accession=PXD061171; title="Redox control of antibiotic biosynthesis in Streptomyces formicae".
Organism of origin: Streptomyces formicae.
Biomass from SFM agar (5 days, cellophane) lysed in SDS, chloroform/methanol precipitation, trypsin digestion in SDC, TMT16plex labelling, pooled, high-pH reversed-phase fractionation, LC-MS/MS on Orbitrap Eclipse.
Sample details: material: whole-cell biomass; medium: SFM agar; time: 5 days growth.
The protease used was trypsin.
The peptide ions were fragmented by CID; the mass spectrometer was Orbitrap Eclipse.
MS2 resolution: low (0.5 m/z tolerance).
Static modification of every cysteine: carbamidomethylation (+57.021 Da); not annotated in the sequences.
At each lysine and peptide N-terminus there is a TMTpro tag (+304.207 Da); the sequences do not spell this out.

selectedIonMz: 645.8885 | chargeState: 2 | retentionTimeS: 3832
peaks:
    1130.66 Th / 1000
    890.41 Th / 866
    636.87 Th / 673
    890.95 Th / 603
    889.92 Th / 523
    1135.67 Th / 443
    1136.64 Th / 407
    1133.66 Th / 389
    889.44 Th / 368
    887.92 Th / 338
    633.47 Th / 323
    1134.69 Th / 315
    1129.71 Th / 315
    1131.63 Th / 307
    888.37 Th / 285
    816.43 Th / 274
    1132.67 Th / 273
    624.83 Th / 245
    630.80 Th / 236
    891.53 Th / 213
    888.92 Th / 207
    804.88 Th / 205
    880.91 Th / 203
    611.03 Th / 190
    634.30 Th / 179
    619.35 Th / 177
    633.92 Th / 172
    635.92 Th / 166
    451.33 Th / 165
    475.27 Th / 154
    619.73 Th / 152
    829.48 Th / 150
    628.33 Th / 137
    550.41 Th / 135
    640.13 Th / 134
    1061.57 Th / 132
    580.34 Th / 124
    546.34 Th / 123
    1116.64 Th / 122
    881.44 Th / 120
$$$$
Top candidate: GLASPVSLSR (confidence 0.90)
Modifications: only the fixed ones
Elemental formula: C50[13C]7H100N14[15N]2O17
Source protein: CAIB/BAIF family protein (KY5_0316c, A0A291Q1H5)
Location: 346-355
Measured neutral mass: 1289.762 Da
Annotated peaks:
b_2	475.27
b_3	546.34
b_4	633.47
precursor-H2O++	636.87
y_8	816.43
b_6	829.48
b_9	1116.64